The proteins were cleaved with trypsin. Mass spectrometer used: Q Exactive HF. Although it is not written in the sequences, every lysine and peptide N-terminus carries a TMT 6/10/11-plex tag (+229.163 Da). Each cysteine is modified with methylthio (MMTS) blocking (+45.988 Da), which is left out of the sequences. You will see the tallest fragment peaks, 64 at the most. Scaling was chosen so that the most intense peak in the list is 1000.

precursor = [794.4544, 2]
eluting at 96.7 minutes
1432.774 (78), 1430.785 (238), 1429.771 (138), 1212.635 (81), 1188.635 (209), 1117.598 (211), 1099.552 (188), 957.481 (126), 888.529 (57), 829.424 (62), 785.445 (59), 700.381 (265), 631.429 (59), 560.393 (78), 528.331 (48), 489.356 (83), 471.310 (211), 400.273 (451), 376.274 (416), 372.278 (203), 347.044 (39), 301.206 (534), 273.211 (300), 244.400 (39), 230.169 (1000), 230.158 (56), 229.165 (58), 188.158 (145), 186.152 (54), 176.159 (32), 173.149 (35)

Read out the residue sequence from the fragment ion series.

Precursor neutral mass is 1586.894 Da (m/z 794.4544, charge state 2+).

Starting from water plus a proton (19.018), the y series reads from the C-terminus:
y1 376.274: +357.256 = K(+229.16)
y2 489.356: +113.082 = L/I
y3 560.393: +71.037 = A
y4 631.429: +71.036 = A
y6 888.529: +257.100 = a gap, perhaps A + W, or E + Q
y 1117.598: +229.069 = a gap, perhaps D + N
y 1188.635: +71.037 = A
The gap from the last y ion to the whole peptide (MH+) is 399.27, which corresponds to a gap, perhaps A + V, or G + L/I, after taking off the terminal +229.16

Here is the b series, read from the N-terminus and starting from a proton (1.007):
b1 301.206: +300.199 = A with the terminal +229.16
b2 400.273: +99.067 = V
b3 471.310: +71.037 = A
b4 528.331: +57.021 = G
b6 700.381: +172.050 = a gap, perhaps D + G
b7 829.424: +129.043 = E
b8 957.481: +128.057 = Q
b10 1099.552: +142.071 = a gap consistent with A + A
b11 1212.635: +113.083 = L/I
Remainder from the last b ion to MH+ minus water: 357.26 = K(+229.16)

The steps fix AVAG[172.050 Da]EQAALK, where a mass stands for residues that they leave open. Each L may be isoleucine.

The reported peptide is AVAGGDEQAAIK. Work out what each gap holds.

172.050 Da is GD, whose residues add up to 172.048.
The whole peptide comes to 1586.903 Da, against 1586.894 measured.

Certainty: 0.99
Matched peaks: 376.274 y1 | 489.356 y2 | 560.393 y3 | 631.429 y4 | 888.529 y6 | 1117.598 y9 | 1188.635 y10 | 301.206 b1 | 400.273 b2 | 471.310 b3 | 528.331 b4 | 700.381 b6 | 829.424 b7 | 957.481 b8 | 1099.552 b10 | 1212.635 b11 | 273.211 a1 | 372.278 a2 | 785.445 precursor-H2O 2+ | 230.169 tag ion